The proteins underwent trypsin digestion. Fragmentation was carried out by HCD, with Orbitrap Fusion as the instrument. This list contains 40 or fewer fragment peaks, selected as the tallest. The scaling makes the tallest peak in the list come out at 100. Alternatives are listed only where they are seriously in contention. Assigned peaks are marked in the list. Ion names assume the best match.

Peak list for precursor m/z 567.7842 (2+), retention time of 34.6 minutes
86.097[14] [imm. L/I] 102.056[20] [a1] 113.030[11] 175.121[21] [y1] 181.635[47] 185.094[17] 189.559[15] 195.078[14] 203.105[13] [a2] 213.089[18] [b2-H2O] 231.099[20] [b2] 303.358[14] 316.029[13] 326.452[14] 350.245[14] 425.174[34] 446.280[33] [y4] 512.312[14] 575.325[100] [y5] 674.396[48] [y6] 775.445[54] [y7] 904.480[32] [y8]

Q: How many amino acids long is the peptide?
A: 10 amino acid residues.

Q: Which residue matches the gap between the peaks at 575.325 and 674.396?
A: A difference of 99.071 is observed; it matches valine (V), residue mass 99.068.

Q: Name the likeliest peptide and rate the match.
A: ETETVESAIR - 0.99

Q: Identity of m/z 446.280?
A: What appears at m/z 446.280 is y4, namely the last 4 residues (SAIR), charge 1+.